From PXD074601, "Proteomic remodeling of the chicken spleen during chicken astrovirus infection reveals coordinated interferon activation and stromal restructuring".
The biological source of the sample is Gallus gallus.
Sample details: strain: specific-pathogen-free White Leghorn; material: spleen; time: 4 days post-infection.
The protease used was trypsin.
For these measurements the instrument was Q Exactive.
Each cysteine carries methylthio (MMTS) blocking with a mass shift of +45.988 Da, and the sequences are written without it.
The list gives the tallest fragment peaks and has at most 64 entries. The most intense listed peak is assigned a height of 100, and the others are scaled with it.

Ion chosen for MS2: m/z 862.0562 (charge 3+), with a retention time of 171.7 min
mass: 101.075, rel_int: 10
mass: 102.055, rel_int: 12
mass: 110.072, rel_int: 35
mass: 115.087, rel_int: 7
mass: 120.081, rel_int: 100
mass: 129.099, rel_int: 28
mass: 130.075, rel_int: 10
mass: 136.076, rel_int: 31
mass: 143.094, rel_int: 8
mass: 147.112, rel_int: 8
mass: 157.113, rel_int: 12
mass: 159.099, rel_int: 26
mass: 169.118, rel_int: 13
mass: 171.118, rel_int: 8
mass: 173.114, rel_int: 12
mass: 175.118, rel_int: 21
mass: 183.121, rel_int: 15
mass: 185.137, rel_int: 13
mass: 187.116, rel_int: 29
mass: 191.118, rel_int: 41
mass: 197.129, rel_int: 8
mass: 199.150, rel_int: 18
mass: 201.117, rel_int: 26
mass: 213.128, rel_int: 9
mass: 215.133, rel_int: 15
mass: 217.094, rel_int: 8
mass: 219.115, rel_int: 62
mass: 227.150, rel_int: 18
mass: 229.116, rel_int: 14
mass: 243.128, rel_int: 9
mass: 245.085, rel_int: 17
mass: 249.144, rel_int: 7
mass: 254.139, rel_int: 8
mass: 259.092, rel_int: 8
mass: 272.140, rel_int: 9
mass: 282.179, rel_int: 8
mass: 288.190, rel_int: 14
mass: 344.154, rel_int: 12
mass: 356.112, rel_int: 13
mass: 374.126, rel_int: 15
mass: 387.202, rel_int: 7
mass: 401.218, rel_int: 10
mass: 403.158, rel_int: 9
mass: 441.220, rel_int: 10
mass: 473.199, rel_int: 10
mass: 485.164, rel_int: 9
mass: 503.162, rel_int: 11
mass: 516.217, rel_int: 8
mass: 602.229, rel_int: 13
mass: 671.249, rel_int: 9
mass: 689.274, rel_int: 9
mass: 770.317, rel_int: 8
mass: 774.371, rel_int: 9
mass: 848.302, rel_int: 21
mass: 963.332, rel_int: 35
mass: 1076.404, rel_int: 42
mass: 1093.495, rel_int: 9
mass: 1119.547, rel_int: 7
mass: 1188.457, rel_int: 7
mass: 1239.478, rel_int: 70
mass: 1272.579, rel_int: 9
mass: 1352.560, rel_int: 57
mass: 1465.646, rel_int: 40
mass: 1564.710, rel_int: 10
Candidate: FAISVEEDEVILYLDCEEHER
Chance of being right: 0.99
Modified residues: only the fixed ones | Molecular formula: C112H170N26O40S2 | Calculated monoisotopic mass: 2583.1509 Da | Mass error: -1.6 ppm | Bond coverage: 10 of 20 | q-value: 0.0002 | Precursor neutral mass: 2583.147 Da | Order not fixed by the main ion series: F1-A2, I3-E9, C16-E18, H19-E20
Fragment matches: 102.06 imm. E | 110.07 imm. H | 120.08 imm. F | 136.08 imm. Y | 175.12 y1 | 191.12 a2 | 219.12 b2 | 229.12 int(VE) | 259.09 int(EE) | 401.22 b4-H2O | 441.22 y3 | 503.16 int(EEDE) | 848.30 y6 | 963.33 y7 | 1076.40 y8 | 1239.48 y9 | 1352.56 y10 | 1465.65 y11 | 1564.71 y12